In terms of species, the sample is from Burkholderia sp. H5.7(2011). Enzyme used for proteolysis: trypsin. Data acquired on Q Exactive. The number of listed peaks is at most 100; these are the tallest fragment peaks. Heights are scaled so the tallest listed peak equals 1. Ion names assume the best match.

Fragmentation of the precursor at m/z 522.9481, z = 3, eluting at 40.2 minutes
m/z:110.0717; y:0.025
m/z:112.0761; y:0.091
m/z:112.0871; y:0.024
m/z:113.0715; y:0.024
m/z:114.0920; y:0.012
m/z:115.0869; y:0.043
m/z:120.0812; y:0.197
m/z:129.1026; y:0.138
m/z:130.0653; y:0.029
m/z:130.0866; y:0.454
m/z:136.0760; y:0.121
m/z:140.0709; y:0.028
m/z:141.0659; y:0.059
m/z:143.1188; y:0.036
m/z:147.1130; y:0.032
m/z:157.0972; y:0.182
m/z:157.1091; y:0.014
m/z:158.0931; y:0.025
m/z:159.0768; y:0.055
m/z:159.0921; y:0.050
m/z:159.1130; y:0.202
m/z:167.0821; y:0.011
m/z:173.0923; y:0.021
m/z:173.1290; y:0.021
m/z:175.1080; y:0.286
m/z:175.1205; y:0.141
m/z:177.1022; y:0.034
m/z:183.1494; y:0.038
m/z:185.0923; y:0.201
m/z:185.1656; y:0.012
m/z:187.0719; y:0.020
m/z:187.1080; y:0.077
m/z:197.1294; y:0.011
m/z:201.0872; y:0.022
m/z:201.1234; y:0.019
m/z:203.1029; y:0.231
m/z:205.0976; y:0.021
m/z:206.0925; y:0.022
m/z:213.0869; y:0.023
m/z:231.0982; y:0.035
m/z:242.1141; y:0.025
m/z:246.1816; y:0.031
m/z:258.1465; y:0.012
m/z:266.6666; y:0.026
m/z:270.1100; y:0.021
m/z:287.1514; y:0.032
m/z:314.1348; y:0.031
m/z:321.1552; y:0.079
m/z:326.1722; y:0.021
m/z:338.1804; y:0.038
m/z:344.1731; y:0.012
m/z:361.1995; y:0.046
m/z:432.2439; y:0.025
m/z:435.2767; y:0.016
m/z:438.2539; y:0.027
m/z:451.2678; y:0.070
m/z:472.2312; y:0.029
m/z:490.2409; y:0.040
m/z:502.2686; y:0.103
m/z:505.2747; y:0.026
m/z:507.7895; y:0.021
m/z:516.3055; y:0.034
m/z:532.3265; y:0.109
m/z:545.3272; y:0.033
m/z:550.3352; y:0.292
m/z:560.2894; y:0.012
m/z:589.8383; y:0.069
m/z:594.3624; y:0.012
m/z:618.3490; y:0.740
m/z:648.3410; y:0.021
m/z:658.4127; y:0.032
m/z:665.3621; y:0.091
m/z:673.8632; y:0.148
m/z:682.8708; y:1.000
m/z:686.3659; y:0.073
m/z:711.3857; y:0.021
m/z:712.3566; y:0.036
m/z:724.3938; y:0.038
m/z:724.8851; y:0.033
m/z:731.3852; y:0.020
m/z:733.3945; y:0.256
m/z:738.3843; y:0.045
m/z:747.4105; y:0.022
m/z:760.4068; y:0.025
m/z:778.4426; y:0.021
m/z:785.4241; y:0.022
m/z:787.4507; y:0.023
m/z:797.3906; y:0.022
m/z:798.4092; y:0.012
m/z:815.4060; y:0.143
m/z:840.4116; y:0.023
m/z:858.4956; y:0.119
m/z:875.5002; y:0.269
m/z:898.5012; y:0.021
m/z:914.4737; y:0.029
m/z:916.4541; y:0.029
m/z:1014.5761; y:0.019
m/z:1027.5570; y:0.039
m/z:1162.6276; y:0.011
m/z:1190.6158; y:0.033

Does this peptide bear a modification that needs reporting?
No, none to report.

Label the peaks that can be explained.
{"Imm-R-NH3": 112.09, "Imm-F": 120.08, "Imm-Y": 136.08, "y1-H2O": 157.11, "y1-NH3": 158.09, "int EG-CO": 159.08, "a2": 175.11, "y1": 175.12, "int GF-CO": 177.10, "b2-H2O": 185.09, "int EG": 187.07, "b2": 203.10, "int GF": 205.10, "int TE-H2O": 213.09, "int TE": 231.10, "b3-H2O": 314.13, "y2-NH3": 321.16, "int PID": 326.17, "y2": 338.18, "int GFR": 361.20, "y7 2+": 438.25, "y3": 451.27, "int EGFR": 490.24, "y8-NH3 2+": 507.79, "y8 2+": 516.31, "y4-H2O": 532.33, "y4": 550.34, "y9 2+": 589.84, "y10 2+": 618.35, "y5-NH3": 648.34, "y5": 665.36, "y11-H2O 2+": 673.86, "y11 2+": 682.87, "y12-H2O 2+": 724.39, "y12-NH3 2+": 724.89, "y12 2+": 733.39, "y6": 778.44, "y7": 875.50, "y8-NH3": 1014.58}

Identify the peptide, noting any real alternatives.
TTEGFRPIDVLYR
How sure: confident, 99%

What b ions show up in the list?
b2.

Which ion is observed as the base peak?
m/z 682.8708 is labelled y11 2+, which refers to the last 11 residues (EGFRPIDVLYR), charge 2+.

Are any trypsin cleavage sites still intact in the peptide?
None.

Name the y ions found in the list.
y1, y2, y3, y4, y5, y6, y7, y8, y9, y10, y11 and y12.